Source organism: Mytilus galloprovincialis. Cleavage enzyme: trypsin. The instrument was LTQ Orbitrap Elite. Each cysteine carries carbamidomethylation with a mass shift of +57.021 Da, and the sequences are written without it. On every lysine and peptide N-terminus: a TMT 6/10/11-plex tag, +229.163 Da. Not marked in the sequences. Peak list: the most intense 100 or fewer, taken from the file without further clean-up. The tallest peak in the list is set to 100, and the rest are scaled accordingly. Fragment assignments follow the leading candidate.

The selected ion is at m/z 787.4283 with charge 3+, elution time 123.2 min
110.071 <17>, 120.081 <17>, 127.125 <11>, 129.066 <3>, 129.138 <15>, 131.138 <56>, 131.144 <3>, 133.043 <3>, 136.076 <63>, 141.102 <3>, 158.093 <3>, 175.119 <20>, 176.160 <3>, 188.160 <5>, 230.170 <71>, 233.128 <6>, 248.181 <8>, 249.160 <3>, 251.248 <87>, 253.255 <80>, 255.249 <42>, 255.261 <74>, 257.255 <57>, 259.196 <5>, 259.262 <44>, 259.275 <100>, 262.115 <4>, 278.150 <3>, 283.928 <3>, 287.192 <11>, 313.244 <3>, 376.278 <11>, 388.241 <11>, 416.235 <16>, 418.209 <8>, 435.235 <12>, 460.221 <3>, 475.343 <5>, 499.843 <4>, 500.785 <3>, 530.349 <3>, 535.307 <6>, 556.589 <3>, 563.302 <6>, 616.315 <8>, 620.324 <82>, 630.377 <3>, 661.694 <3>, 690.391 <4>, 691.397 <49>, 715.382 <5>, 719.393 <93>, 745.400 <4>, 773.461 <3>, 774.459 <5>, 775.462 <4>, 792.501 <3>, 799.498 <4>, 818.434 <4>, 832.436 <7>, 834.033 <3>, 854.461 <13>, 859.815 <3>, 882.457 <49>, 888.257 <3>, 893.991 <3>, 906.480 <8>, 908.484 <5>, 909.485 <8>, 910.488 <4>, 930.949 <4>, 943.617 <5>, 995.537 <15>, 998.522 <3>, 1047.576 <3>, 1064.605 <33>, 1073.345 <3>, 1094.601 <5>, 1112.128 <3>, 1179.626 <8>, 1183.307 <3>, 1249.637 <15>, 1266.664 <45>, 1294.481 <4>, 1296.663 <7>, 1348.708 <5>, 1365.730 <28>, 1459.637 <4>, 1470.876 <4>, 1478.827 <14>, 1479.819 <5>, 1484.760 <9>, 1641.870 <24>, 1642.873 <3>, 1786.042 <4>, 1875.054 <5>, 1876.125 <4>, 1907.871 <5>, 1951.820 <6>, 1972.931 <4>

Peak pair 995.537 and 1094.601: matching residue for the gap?
The observed gap, 99.064, agrees with the residue mass of valine (V), 99.068.

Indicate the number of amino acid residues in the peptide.
17 amino acid residues.

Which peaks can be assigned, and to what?
175.119: y1 +R, 435.235: y3 +PY, 792.501: y4 +K, 1064.605: y7 +GTN, 1179.626: y8 +D, 1266.664: y9 +S, 1365.730: y10 +V, 1478.827: y11 +L, 1641.870: y12 +Y, 287.192: b1 +G, 416.235: b2 +E, 563.302: b3 +F, 620.324: b4 +G, 719.393: b5 +V, 882.457: b6 +Y, 995.537: b7 +L, 1094.601: b8 +V, 1296.663: b10 +SD, 158.093: y1-NH3, 418.209: y3-NH3, 1047.576: y7-NH3, 1249.637: y9-NH3, 1348.708: y10-NH3, 259.196: a1, 388.241: a2, 535.307: a3, 691.397: a5, 854.461: a6, 630.377: internal-GTNK, 120.081: imm F, 136.076: imm Y, 230.170: whole tag, 127.125: reporter, 129.138: reporter, 131.138: reporter, 131.144: reporter, 1479.819: y11 M+1, 1642.873: y12 M+1

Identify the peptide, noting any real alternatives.
GEFGVYLVSDGTNKPYR (0.99)

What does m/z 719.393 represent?
You are looking at b5 at m/z 719.393, which corresponds to the first 5 residues (GEFGV), charge 1+.